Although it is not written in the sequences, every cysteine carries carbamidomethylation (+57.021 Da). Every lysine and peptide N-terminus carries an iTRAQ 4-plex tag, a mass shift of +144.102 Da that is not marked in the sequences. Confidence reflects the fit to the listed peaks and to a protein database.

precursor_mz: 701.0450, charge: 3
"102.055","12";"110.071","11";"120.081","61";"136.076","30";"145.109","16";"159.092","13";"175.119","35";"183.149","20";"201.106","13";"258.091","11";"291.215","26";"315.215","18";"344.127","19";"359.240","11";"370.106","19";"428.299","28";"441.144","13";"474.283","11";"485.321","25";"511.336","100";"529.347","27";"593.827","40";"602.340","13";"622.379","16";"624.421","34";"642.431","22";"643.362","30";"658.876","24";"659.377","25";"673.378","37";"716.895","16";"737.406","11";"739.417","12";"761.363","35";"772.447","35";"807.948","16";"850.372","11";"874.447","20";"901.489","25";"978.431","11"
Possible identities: {"GLLTIPMDNTEVAQWLR": "99%"}
Modified residues: only the fixed ones; Theoretical neutral mass: 2100.1159 Da; Precursor error: -1.3 ppm; Matched intensity: 47%; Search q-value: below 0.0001
Interpreted peaks:
175.119: y1
474.283: y3
602.340: y4
673.378: y5
772.447: y6
901.489: y7
315.215: b2
428.299: b3
529.347: b4
642.431: b5
511.336: b4-H2O
624.421: b5-H2O
344.127: int. PMD
102.055: imm E
159.092: imm W
145.109: tag ion

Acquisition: The sample analysed here came from Mus musculus. Experimental condition: material: sperm; itraq mix: Cmtm4 knockout and wild type. Digestion was done with trypsin. The instrument used was Q Exactive.